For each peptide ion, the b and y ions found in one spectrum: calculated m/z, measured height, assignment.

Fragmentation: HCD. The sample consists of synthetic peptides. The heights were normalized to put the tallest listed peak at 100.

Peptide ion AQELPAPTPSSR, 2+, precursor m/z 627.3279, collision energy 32
mz 175.1190 intens 2 <y1>
mz 200.1030 intens 28 <b2>
mz 322.6718 intens 3 <y6 2+>
mz 329.1456 intens 37 <b3>
mz 406.7167 intens 3 <y8 2+>
mz 442.2296 intens 4 <b4>
mz 446.2358 intens 4 <y4>
mz 463.2587 intens 2 <y9 2+>
mz 644.3362 intens 13 <y6>
mz 715.3734 intens 4 <y7>
mz 812.4261 intens 100 <y8>
mz 925.5101 intens 6 <y9>
mz 1054.5527 intens 9 <y10>

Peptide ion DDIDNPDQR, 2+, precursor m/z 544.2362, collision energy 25
mz 175.1190 intens 8 <y1>
mz 231.0612 intens 30 <b2>
mz 258.1323 intens 2 <y4 2+>
mz 303.1775 intens 24 <y2>
mz 315.1537 intens 3 <y5 2+>
mz 344.1452 intens 19 <b3>
mz 372.6672 intens 1 <y6 2+>
mz 418.2045 intens 4 <y3>
mz 429.2092 intens 21 <y7 2+>
mz 459.1722 intens 15 <b4>
mz 515.2573 intens 84 <y4>
mz 573.2151 intens 10 <b5>
mz 629.3002 intens 50 <y5>
mz 744.3271 intens 100 <y6>
mz 857.4112 intens 15 <y7>

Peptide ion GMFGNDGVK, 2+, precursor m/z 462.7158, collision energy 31
mz 147.1128 intens 8 <y1>
mz 189.0692 intens 16 <b2>
mz 246.1812 intens 2 <y2>
mz 303.2027 intens 19 <y3>
mz 368.6848 intens 18 <y7 2+>
mz 418.2296 intens 5 <y4>
mz 532.2725 intens 9 <y5>
mz 589.2940 intens 70 <y6>
mz 736.3624 intens 100 <y7>

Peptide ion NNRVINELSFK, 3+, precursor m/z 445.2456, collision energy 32
mz 147.1128 intens 53 <y1>
mz 193.1008 intens 13 <b3 2+>
mz 294.1812 intens 40 <y2>
mz 381.2133 intens 100 <y3>
mz 385.1942 intens 73 <b3>
mz 425.7371 intens 27 <y7 2+>
mz 484.2627 intens 80 <b4>
mz 494.2973 intens 47 <y4>
mz 553.3218 intens 13 <y9 2+>
mz 597.3467 intens 27 <b5>
mz 610.3433 intens 33 <y10 2+>
mz 623.3399 intens 27 <y5>
mz 711.3896 intens 13 <b6>
mz 737.3828 intens 93 <y6>
mz 840.4323 intens 13 <b7>
mz 850.4669 intens 27 <y7>

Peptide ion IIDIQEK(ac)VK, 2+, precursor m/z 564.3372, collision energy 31
mz 147.1128 intens 3 <y1>
mz 227.1754 intens 16 <b2>
mz 246.1812 intens 2 <y2>
mz 342.2024 intens 17 <b3>
mz 416.2867 intens 7 <y3>
mz 507.7951 intens 1 <y8 2+>
mz 545.3293 intens 9 <y4>
mz 673.3879 intens 17 <y5>
mz 786.4720 intens 17 <y6>
mz 901.4989 intens 100 <y7>
mz 1014.5830 intens 18 <y8>

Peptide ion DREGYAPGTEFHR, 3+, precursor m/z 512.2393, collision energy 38
mz 156.5926 intens 1 <y2 2+>
mz 175.1190 intens 47 <y1>
mz 230.1268 intens 2 <y3 2+>
mz 272.1353 intens 6 <b2>
mz 312.1779 intens 16 <y2>
mz 345.1719 intens 4 <y5 2+>
mz 401.1779 intens 6 <b3>
mz 422.2090 intens 27 <y7 2+>
mz 458.1994 intens 35 <b4>
mz 459.2463 intens 46 <y3>
mz 588.2889 intens 30 <y4>
mz 621.2627 intens 94 <b5>
mz 689.3365 intens 31 <y5>
mz 692.2998 intens 89 <b6>
mz 746.3580 intens 100 <y6>
mz 843.4108 intens 55 <y7>
mz 846.3741 intens 10 <b8>
mz 914.4479 intens 1 <y8>
mz 1076.4644 intens 2 <b10>